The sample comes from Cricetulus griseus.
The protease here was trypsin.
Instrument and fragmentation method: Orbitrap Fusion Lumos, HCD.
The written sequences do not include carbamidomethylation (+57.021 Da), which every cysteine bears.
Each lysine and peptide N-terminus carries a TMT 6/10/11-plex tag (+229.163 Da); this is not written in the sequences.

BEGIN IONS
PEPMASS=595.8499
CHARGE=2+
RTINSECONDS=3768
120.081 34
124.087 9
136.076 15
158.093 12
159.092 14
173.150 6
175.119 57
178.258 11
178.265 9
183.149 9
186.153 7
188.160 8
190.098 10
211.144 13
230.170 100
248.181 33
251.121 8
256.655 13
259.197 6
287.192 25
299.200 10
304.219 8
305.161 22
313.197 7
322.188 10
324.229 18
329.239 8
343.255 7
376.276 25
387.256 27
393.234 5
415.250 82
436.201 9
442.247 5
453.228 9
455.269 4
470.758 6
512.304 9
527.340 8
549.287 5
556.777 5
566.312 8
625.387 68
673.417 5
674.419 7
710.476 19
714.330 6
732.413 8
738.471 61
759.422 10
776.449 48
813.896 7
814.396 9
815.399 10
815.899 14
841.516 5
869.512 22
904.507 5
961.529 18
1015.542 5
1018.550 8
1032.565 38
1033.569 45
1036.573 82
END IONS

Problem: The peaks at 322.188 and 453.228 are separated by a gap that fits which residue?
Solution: The interval measures 131.040 and matches methionine (M), residue mass 131.040.

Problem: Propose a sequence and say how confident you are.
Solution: GQPLLMFR
Posterior probability: 99%

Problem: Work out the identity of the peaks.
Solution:
* 120.081 = immonium F
* 158.093 = y1-NH3
* 175.119 = y1
* 183.149 = PL-CO internal
* 211.144 = PL internal
* 230.170 = tag ion
* 259.197 = a1
* 287.192 = b1
* 305.161 = y2-NH3
* 322.188 = y2
* 324.229 = PLL internal
* 387.256 = a2
* 415.250 = b2
* 436.201 = y3-NH3
* 453.228 = y3
* 455.269 = PLLM internal
* 512.304 = b3
* 549.287 = y4-NH3
* 566.312 = y4
* 625.387 = b4
* 710.476 = a5
* 738.471 = b5
* 759.422 = y6-NH3
* 776.449 = y6
* 841.516 = a6
* 869.512 = b6
* 904.507 = y7

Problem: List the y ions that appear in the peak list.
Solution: y1, y2, y3, y4, y6 and y7.

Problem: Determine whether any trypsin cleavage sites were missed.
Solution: None.

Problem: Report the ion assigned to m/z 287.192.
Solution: That peak, m/z 287.192, is b1: the first residue (G), charge 1+.